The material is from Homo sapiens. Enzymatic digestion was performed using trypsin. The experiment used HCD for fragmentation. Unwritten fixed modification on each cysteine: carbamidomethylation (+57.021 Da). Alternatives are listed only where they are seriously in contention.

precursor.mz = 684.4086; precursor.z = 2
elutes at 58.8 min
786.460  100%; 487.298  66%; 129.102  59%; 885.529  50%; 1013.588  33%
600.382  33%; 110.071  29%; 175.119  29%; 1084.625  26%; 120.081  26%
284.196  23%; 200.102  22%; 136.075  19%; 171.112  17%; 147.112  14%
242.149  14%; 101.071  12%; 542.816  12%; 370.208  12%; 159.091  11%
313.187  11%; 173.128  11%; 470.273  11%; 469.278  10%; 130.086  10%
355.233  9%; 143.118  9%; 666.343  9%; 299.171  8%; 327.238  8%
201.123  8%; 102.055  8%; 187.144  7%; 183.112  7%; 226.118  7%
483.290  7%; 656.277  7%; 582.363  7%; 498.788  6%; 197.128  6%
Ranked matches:
* IGIAQVWLPSKR | 99%
Theoretical neutral mass: 1366.8085 Da
Source protein: Nuclear pore membrane glycoprotein 210-like (NUP210L, Q5VU65)
Protein positions: 701-712
Protein's organism: Homo sapiens
Measured neutral mass: 1366.803 Da
What each peak is: 175.12 is y1 +R | 487.30 is y4 +PSK | 600.38 is y5 +L | 786.46 is y6 +W | 885.53 is y7 +V | 1013.59 is y8 +Q | 1084.63 is y9 +A | 542.82 is y9++ | 171.11 is b2 +IG | 284.20 is b3 +I | 355.23 is b4 +A | 483.29 is b5 +Q | 582.36 is b6 +V | 470.27 is y4-NH3 | 498.79 is y8-NH3++ | 143.12 is a2 | 327.24 is a4 | 200.10 is int. AQ | 242.15 is int. GIA | 299.17 is int. AQV | 313.19 is int. IAQ | 370.21 is int. GIAQ | 101.07 is imm(Q) | 159.09 is imm(W)